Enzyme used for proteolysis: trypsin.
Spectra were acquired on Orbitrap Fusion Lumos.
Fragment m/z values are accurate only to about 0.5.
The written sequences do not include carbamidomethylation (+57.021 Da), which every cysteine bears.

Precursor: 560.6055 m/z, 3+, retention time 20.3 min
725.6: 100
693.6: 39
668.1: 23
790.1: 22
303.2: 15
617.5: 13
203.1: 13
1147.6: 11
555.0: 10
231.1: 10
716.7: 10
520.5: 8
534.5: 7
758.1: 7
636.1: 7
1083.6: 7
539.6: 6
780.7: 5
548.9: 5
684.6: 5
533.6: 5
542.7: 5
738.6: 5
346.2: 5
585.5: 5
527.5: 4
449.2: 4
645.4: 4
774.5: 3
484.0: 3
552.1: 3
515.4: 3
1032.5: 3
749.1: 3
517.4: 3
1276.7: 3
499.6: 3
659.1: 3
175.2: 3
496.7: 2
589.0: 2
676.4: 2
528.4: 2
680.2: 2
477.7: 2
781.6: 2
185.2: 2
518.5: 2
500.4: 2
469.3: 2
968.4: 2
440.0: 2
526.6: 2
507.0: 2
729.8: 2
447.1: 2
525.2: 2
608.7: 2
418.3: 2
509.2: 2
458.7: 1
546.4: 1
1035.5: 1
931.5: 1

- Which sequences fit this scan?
  - TEDTGM[Oxidation]RVEQVDKR: secure, 99%

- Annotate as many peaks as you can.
  175.2 [y1], 203.1 [a2], 231.1 [b2], 303.2 [y2], 346.2 [b3], 515.4 [y8(2+)], 517.4 [y4], 555.0 [precursor-H2O(3+)], 589.0 [y9(2+)], 617.5 [y10(2+)], 645.4 [y5], 668.1 [y11(2+)], 716.7 [y12-H2O(2+)], 725.6 [y12(2+)], 774.5 [y6], 790.1 [y13(2+)], 1035.5 [b9]

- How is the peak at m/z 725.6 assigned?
  m/z 725.6 is due to y12(2+), that is, the last 12 residues (DTGMRVEQVDKR), charge 2+.